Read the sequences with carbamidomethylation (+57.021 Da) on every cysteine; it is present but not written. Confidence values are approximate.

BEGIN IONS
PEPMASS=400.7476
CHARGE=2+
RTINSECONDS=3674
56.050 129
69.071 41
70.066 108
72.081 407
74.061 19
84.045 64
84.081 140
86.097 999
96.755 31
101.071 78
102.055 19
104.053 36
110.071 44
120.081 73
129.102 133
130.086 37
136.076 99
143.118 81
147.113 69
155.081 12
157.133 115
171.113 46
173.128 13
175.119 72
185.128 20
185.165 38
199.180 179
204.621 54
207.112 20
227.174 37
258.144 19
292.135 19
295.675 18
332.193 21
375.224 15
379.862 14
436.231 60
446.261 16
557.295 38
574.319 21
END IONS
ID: ILQAVEK (probable)
Molecular formula: C36H65N9O11
Calculated mass: 799.4804 Da
Share of listed intensity explained: 69%
Backbone bonds with an ion: 4 of 6
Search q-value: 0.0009
From protein: HD/PDEase domain-containing protein (TRIADDRAFT_18236, B3RJE5)
Protein positions: 330-336
Precursor neutral mass: 799.481 Da
Order not shown by the fragments: V5-E6
Explained peaks:
147.113 y1
375.224 y3
446.261 y4
574.319 y5
227.174 b2
129.102 y1-H2O
130.086 y1-NH3
258.144 y2-H2O
557.295 y5-NH3
199.180 a2
143.118 int AV-CO
171.113 int AV
72.081 imm(V)
84.045 imm(E-H2O)
84.081 imm(K-NH3)
86.097 imm(L/I)
101.071 imm(Q)
102.055 imm(E)

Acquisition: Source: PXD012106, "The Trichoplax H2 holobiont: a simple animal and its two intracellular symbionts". This sample is of Trichoplax sp. H2 origin. Sample details: material: whole animals. Proteins were cut into peptides with trypsin. Data were collected with HCD fragmentation on Q Exactive.